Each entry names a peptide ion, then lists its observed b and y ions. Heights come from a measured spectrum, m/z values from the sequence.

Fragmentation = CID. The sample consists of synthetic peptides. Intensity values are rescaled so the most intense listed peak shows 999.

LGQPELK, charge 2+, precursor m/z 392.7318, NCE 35
147.11 49 = y1
171.11 154 = b2
260.20 181 = y2
299.17 588 = b3
307.68 135 = y5++
336.19 3 = y6++
486.29 999 = y4
525.27 102 = b5
614.35 280 = y5
638.35 69 = b6
671.37 371 = y6

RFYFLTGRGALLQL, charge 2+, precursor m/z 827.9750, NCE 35
260.16 48 = y2
304.18 29 = b2
373.24 44 = y3
414.26 5 = y8++
443.23 16 = b7++
467.24 84 = b3
486.33 46 = y4
521.29 260 = b8++
521.32 260 = y10++
549.80 79 = b9++
557.37 19 = y5
585.31 109 = b10++
614.31 168 = b4
614.39 168 = y6
641.86 306 = b11++
676.39 180 = y12++
698.40 602 = b12++
727.39 283 = b5
749.92 187 = y13++
762.43 999 = b13++
827.51 5 = y8
885.46 144 = b7
928.56 317 = y9
1041.56 391 = b8
1041.64 391 = y10
1098.58 20 = b9
1169.62 14 = b10
1188.71 216 = y11
1282.71 12 = b11
1351.77 440 = y12
1395.79 28 = b12
1498.84 550 = y13
1523.85 5 = b13

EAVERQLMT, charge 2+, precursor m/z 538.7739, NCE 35
201.09 22 = b2
251.11 132 = y2
293.15 1 = b5++
300.16 19 = b3
357.18 5 = b6++
364.19 14 = y3
389.20 3 = y6++
413.72 81 = b7++
438.73 43 = y7++
474.25 10 = y8++
479.24 999 = b8++
492.25 23 = y4
585.30 26 = b5
648.35 56 = y5
713.36 39 = b6
777.39 85 = y6
826.44 289 = b7
876.46 48 = y7
947.50 1 = y8
957.48 98 = b8

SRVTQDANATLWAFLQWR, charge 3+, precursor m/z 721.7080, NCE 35
222.63 1 = b4++
244.14 17 = b2
245.13 6 = y3++
343.21 25 = b3
344.17 32 = b6++
361.20 547 = y2
375.21 11 = y5++
379.69 5 = b7++
410.73 14 = y6++
436.71 21 = b8++
444.26 21 = b4
472.23 97 = b9++
489.26 644 = y3
503.77 221 = y7++
522.76 100 = b10++
560.31 65 = y8++
572.32 45 = b5
579.30 196 = b11++
602.34 448 = y4
610.83 30 = y9++
646.35 58 = y10++
672.34 417 = b12++
687.34 74 = b6
703.37 199 = y11++
707.86 638 = b13++
738.89 13 = y12++
749.41 748 = y5
758.38 55 = b7
781.39 305 = b14++
796.40 8 = y13++
820.45 536 = y6
837.93 550 = b15++
860.43 20 = y14++
872.42 49 = b8
901.96 999 = b16++
943.46 51 = b9
960.49 20 = y16++
995.00 444 = b17++
1006.53 530 = y7
1038.54 8 = y17++
1044.51 69 = b10
1119.61 58 = y8
1157.59 148 = b11
1220.66 33 = y9
1291.69 5 = y10
1343.67 14 = b12
1405.74 1 = y11
1414.71 14 = b13
1476.77 2 = y12
1561.78 2 = b14
1802.92 1 = b16

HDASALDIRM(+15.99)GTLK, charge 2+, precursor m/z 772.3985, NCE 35
253.09 211 = b2
260.20 34 = y2
324.13 29 = b3
361.24 66 = y3
411.16 84 = b4
412.20 37 = b8++
417.75 44 = y7++
418.27 43 = y4
475.26 59 = y8++
482.20 151 = b5
490.25 29 = b9++
563.77 50 = b10++
565.30 87 = y5
567.32 97 = y10++
592.28 128 = b11++
595.28 213 = b6
610.84 113 = y11++
642.80 349 = b12++
646.36 672 = y12++
699.35 567 = b13++
703.87 376 = y13++
710.31 999 = b7
721.40 270 = y6
823.39 137 = b8
834.49 771 = y7
949.51 158 = y8
979.50 76 = b9
1062.60 103 = y9
1126.53 20 = b10
1133.63 95 = y10
1183.55 45 = b11
1220.67 93 = y11
1284.60 51 = b12
1291.70 254 = y12
1397.68 46 = b13
1406.73 15 = y13

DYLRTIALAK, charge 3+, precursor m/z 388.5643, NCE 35
147.11 81 = y1
166.12 7 = y3++
201.64 38 = y4++
218.15 35 = y2
258.18 22 = y5++
274.64 71 = b4++
279.10 112 = b2
308.71 50 = y6++
325.17 74 = b5++
331.23 92 = y3
381.71 102 = b6++
392.18 1 = b3
402.27 494 = y4
417.23 50 = b7++
443.30 999 = y8++
515.36 33 = y5
524.83 136 = y9++
548.28 34 = b4
616.40 32 = y6
649.33 66 = b5
762.41 10 = b6
833.45 6 = b7
946.54 2 = b8